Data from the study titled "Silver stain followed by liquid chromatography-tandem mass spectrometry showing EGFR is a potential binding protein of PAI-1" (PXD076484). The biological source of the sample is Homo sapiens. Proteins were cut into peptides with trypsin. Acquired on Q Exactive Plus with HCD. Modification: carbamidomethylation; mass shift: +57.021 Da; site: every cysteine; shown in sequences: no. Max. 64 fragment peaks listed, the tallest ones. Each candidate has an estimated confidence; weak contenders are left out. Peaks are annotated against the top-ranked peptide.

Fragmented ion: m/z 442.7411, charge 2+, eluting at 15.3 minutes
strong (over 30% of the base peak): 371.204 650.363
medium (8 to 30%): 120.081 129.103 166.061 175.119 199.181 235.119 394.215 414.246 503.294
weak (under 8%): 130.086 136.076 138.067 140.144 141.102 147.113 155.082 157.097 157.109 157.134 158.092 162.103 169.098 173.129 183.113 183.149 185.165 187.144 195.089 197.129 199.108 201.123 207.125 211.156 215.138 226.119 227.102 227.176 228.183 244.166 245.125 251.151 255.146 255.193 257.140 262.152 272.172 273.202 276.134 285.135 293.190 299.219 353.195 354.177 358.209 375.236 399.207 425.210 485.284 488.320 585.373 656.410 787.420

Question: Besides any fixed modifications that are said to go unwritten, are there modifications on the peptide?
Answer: None.

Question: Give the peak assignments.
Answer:
y1 175.119
y2 262.152
y3 375.236
y4 503.294
y5 650.363
y6 787.420
y6 2+ 394.215
b2 235.119
y1-H2O 157.109
y1-NH3 158.092
y2-NH3 245.125
y3-NH3 358.209
y4-H2O 485.284
a2 207.125
imm F 120.081

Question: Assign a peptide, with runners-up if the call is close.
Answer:
1. PHFQLSR (99%)

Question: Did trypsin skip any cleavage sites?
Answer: There are none.

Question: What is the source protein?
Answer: Transmembrane protein 33 (TMEM33, P57088), residues 75 to 81.